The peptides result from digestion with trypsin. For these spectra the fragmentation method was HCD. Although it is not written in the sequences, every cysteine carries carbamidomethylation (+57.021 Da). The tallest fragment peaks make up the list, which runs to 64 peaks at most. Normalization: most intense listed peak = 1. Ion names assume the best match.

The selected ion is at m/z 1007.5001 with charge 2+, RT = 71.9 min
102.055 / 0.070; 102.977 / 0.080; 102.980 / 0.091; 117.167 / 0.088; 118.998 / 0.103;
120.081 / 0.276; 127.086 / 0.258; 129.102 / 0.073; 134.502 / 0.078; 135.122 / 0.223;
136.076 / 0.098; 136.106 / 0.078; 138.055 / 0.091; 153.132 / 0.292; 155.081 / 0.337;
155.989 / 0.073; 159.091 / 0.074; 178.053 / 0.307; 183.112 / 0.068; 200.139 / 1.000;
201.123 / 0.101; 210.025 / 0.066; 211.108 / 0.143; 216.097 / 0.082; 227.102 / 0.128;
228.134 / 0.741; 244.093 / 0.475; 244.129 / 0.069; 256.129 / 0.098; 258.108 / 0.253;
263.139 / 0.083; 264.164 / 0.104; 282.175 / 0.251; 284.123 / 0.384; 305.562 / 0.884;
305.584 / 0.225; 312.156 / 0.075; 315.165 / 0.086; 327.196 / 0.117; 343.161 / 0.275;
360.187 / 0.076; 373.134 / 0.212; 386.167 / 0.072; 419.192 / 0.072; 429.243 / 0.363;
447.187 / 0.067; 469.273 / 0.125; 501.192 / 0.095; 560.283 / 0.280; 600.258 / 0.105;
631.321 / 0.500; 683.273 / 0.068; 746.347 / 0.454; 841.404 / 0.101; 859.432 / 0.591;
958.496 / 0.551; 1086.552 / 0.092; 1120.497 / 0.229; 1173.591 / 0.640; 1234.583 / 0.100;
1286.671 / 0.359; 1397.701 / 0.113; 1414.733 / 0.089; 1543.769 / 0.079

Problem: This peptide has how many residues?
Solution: Length: 17 residues.

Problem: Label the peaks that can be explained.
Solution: Imm-E at 102.055, Imm-F at 120.081, y(1)-H2O at 135.122, y(1)-NH3 at 136.106, y(1) at 153.132, internal-LS-H2O at 183.112, a(2) at 200.139, internal-LS at 201.123, b(2)-NH3 at 211.108, internal-SQ at 216.097, b(2) at 228.134, internal-DQ at 244.093, internal-QE at 258.108, y(2)-H2O at 264.164, y(2) at 282.175, a(3) at 315.165, b(3) at 343.161, internal-DQE at 373.134, internal-QEQ at 386.167, y(3) at 429.243, internal-DQEQ at 501.192, y(4) at 560.283, b(5) at 600.258, y(5) at 631.321, y(6) at 746.347, b(7) at 841.404, y(7) at 859.432, y(8) at 958.496, y(9) at 1086.552, y(10) at 1173.591, y(11) at 1286.671, y(12)-NH3 at 1397.701, y(12) at 1414.733, y(13) at 1543.769

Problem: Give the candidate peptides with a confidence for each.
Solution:
1. NLDQEQLSQVLDAMFEK(+6) | 0.99

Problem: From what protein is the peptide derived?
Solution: cAMP-dependent protein kinase type II-alpha regulatory subunit (Prkar2a, P12367), residues 139 to 155.

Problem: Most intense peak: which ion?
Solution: mz=200.139; ion=a(2); description=the first 2 residues (NL), charge 1+, minus CO

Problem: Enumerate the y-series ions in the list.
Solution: y1, y2, y3, y4, y5, y6, y7, y8, y9, y10, y11, y12 and y13.

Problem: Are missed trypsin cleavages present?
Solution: Count: 0.